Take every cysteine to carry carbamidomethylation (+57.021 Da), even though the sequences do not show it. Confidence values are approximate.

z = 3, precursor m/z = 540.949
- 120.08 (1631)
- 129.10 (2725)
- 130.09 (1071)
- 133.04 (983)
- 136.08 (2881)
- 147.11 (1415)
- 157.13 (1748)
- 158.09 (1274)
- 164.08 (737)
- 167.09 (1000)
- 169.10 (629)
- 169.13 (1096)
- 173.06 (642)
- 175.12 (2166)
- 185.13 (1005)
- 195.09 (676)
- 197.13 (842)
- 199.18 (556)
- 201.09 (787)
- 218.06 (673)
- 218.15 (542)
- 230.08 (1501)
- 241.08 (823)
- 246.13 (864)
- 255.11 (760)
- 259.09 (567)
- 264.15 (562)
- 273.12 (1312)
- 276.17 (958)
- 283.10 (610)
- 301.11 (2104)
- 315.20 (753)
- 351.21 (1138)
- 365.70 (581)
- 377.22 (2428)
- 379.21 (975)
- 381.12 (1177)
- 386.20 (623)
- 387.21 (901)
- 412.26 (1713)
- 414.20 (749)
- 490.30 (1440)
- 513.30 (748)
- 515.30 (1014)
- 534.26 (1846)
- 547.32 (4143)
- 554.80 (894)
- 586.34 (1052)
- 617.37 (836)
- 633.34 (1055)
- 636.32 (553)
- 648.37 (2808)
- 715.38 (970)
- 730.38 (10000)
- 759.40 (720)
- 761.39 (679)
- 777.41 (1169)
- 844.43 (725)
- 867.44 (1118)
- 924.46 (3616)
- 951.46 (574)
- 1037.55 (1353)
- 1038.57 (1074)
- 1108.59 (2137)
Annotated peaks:
ion	m/z
y1+ +R	175.12
y2+ +T	276.17
y3+ +T	377.22
y4+ +L	490.30
y5+ +G	547.32
y6+ +T	648.37
y7+ +E	777.41
b4+	515.30
b5+ +A	586.34
b6+ +E	715.38
b7+ +E	844.43
y1-NH3+	158.09
y7-H2O+	759.40
b7-NH3++	414.20
internal CLI	387.21
Imm-C(cam)	133.04
Likeliest peptide: KCLIAEEETGLTTR [0.99]
Monoisotopic mass: 1619.8189 Da
Cleavages seen: 10 of 13
Residues whose order the peaks leave open: K1-I4

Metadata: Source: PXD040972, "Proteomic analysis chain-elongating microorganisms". Sample conditions: organism: Clostridium kluyveri-dominated enrichment culture; material: cell pellet; medium: mineral medium. Digestion protease: trypsin. Mass spectrometer Q Exactive, fragmentation HCD.